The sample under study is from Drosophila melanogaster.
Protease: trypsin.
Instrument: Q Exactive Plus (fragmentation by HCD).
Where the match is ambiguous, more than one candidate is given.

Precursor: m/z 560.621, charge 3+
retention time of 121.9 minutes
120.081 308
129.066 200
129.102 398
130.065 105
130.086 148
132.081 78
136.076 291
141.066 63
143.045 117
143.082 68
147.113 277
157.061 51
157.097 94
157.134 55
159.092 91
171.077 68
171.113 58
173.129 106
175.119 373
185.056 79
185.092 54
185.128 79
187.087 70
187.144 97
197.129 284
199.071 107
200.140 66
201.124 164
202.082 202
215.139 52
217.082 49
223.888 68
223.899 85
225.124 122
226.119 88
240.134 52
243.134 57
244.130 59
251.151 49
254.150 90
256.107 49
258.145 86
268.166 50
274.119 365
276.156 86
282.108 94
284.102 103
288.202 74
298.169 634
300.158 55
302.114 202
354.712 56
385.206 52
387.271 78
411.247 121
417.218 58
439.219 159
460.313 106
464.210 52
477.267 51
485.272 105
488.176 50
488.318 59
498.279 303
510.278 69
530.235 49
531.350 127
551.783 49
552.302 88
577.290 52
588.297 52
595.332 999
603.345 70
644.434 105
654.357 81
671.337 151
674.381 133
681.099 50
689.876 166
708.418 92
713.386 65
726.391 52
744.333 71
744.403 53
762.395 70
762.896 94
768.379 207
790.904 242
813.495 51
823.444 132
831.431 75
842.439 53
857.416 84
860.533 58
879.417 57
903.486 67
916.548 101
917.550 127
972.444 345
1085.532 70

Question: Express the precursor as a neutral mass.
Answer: 1678.841 Da, from (m/z − 1.00728) × 3.

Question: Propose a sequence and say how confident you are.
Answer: DWADKQLDLPSVHR
Confidence: 0.99

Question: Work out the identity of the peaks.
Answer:
* 175.119 = y1
* 411.247 = y3
* 498.279 = y4
* 595.332 = y5
* 298.169 = y5++
* 708.418 = y6
* 354.712 = y6++
* 823.444 = y7
* 654.357 = y11++
* 689.876 = y12++
* 302.114 = b2
* 488.176 = b4
* 744.333 = b6
* 857.416 = b7
* 972.444 = b8
* 1085.532 = b9
* 284.102 = b2-H2O
* 274.119 = a2
* 485.272 = int. DKQL
* 159.092 = imm W

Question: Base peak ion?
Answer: m/z 595.332, ion y5, the last 5 residues (PSVHR), charge 1+.

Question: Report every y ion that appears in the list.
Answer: y1, y3, y4, y5, y6, y7, y11 and y12.

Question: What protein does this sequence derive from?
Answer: Short stop, isoform H (shot, A1Z9J3), residues 715 to 728.